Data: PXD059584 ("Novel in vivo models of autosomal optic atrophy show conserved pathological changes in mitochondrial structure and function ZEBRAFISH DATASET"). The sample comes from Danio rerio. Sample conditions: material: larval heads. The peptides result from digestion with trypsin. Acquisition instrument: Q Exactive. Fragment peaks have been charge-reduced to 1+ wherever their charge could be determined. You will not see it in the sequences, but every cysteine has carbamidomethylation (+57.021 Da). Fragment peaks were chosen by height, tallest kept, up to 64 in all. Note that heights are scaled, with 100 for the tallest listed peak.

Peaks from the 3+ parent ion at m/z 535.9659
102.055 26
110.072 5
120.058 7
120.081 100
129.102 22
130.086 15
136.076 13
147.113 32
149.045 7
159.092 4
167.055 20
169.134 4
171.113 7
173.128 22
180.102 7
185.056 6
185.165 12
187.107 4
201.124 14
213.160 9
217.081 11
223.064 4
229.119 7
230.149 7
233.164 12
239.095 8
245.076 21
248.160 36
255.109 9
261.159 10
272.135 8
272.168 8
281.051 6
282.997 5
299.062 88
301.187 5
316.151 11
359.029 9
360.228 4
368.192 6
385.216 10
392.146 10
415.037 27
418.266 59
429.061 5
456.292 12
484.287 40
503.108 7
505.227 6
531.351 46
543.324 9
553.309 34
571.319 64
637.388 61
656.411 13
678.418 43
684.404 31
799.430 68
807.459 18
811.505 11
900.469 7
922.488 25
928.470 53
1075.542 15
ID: DRLVSLDEFLVATK
Confidence: secure, 99%
Mods: none | Formula: C72H120N18O23 | Calculated monoisotopic mass: 1604.8774 Da | Precursor mass error: -0.9 ppm | Share of listed intensity explained: 73% | Protein's organism: Danio rerio | Observed mass: 1604.876 Da
Annotation:
mz,ion
120.08,imm F
799.43,b7
571.32,b5
418.27,y4
928.47,b8
531.35,y5
678.42,y6
484.29,b4
248.16,y2
553.31,b5-H2O
147.11,y1
684.40,b6
102.06,imm E
922.49,y8
129.10,y1-H2O
245.08,internal DE
807.46,y7
130.09,y1-NH3
1075.54,b9
201.12,y4-NH3²⁺
656.41,a6
233.16,internal FL-CO
185.17,internal LV-CO
456.29,a4
316.15,internal SLD
217.08,internal DE-CO
385.22,b3
261.16,internal FL
392.15,internal DEF
255.11,b2-NH3
543.32,a5
213.16,internal LV
272.14,b2
229.12,internal LD
230.15,y2-H2O
171.11,internal VA
368.19,b3-NH3
505.23,internal LDEF
301.19,y3-H2O
187.11,internal VS
360.23,internal FLV